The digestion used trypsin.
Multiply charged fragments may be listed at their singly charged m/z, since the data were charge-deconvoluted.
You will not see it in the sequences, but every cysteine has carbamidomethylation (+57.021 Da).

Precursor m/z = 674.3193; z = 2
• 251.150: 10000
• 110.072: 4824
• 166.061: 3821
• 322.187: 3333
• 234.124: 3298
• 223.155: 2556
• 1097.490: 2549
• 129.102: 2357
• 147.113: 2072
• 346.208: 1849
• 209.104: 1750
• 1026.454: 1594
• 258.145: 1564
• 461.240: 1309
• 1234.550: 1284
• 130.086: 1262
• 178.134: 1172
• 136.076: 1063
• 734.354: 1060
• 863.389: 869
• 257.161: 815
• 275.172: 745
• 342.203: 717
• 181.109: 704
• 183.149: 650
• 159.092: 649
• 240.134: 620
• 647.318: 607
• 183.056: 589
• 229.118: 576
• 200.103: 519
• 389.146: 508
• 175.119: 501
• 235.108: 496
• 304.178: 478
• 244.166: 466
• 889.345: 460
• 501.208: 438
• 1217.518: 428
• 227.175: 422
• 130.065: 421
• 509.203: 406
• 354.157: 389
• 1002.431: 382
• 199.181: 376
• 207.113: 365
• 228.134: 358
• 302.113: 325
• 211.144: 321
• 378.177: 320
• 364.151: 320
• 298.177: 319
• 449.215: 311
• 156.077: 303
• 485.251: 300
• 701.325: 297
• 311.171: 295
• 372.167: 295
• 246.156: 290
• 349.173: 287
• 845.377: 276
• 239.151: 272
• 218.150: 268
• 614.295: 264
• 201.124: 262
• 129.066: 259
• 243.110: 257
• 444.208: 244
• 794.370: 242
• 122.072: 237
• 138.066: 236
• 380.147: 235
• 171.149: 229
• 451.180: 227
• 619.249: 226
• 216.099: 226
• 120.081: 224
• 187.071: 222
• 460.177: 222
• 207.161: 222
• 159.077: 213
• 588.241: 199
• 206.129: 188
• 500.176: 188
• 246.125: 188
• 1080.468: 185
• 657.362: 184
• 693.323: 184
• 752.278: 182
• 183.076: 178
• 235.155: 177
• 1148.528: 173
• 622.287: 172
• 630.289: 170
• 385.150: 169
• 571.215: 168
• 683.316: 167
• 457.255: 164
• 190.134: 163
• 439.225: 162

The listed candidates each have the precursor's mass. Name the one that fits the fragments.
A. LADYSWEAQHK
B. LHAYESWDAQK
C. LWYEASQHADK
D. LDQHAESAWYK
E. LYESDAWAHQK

The answer is B. Compare the matched b and y ions: 2 for A, 17 for B, 2 for C, 3 for D and 3 for E.

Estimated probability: 0.99
Explained peaks:
- 147.11: y_1
- 275.17: y_2
- 346.21: y_3
- 461.24: y_4
- 647.32: y_5
- 734.35: y_6
- 863.39: y_7
- 1026.45: y_8
- 1097.49: y_9
- 1234.55: y_10
- 251.15: b_2
- 322.19: b_3
- 485.25: b_4
- 614.30: b_5
- 701.33: b_6
- 444.21: b_7^2
- 1002.43: b_8
- 129.10: y_1-H2O
- 130.09: y_1-NH3
- 257.16: y_2-H2O
- 258.15: y_2-NH3
- 630.29: y_5-NH3
- 845.38: y_7-H2O
- 1080.47: y_9-NH3
- 1217.52: y_10-NH3
- 304.18: b_3-H2O
- 683.32: b_6-H2O
- 223.16: a_2
- 457.26: a_4
- 159.08: internal DA-CO
- 181.11: internal HA-CO
- 187.07: internal DA
- 200.10: internal AQ
- 207.11: internal AY-CO
- 209.10: internal HA
- 235.11: internal AY
- 302.11: internal WD
- 364.15: internal AYE
- 372.17: internal HAY
- 380.15: internal YES
- 389.15: internal SWD
- 451.18: internal AYES
- 501.21: internal HAYE
- 110.07: imm(H)
- 136.08: imm(Y)
- 159.09: imm(W)